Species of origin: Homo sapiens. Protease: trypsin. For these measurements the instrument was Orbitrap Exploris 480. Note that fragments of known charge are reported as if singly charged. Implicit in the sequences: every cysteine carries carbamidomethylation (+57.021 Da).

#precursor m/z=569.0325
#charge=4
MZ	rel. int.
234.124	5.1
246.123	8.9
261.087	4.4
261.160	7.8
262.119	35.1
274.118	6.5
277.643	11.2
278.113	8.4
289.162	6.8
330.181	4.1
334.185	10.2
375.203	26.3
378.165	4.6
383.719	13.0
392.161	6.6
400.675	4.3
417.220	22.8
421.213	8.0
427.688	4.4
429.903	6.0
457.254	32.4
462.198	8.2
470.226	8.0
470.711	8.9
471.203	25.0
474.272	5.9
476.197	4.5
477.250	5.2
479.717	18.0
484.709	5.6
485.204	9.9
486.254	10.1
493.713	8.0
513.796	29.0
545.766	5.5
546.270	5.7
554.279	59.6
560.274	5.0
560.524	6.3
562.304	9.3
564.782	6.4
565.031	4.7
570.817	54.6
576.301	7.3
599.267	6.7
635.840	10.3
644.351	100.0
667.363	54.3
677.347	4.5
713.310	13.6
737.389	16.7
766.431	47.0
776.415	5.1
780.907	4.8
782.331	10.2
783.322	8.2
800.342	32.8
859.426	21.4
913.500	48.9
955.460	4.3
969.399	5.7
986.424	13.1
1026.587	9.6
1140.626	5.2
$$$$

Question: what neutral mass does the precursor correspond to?
Take the m/z, subtract 1.00728, multiply what remains by 4, and you get 2272.101 Da.

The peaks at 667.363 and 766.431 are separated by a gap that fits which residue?
It works out to 99.068, which fits valine (V) (residue mass 99.068).

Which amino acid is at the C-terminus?
R, that is, arginine.

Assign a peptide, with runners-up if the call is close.
PKEDENSWFNLFVIHQNR (confidence 0.99)

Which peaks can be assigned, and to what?
289.16 -> y2, 417.22 -> y3, 554.28 -> y4, 277.64 -> y4(2+), 667.36 -> y5, 334.19 -> y5(2+), 766.43 -> y6, 383.72 -> y6(2+), 913.50 -> y7, 457.25 -> y7(2+), 1026.59 -> y8, 513.80 -> y8(2+), 1140.63 -> y9, 570.82 -> y9(2+), 644.35 -> y10(2+), 429.90 -> y10(3+), 737.39 -> y11(2+), 780.91 -> y12(2+), 470.23 -> b4, 599.27 -> b5, 713.31 -> b6, 800.34 -> b7, 400.68 -> b7(2+), 986.42 -> b8, 493.71 -> b8(2+), 375.20 -> y6-17(2+), 562.30 -> y9-17(2+), 635.84 -> y10-17(2+), 782.33 -> b7-18, 783.32 -> b7-17, 392.16 -> b7-17(2+), 969.40 -> b8-17, 484.71 -> b8-18(2+), 485.20 -> b8-17(2+), 564.78 -> prec-17(4+), 234.12 -> internal FN-28, 246.12 -> internal SW-28, 261.16 -> internal LF, 262.12 -> internal FN, 274.12 -> internal SW, 474.27 -> internal NLFV, 565.03 -> prec-17(4+) M+1

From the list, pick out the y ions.
y2, y3, y4, y5, y6, y7, y8, y9, y10, y11 and y12.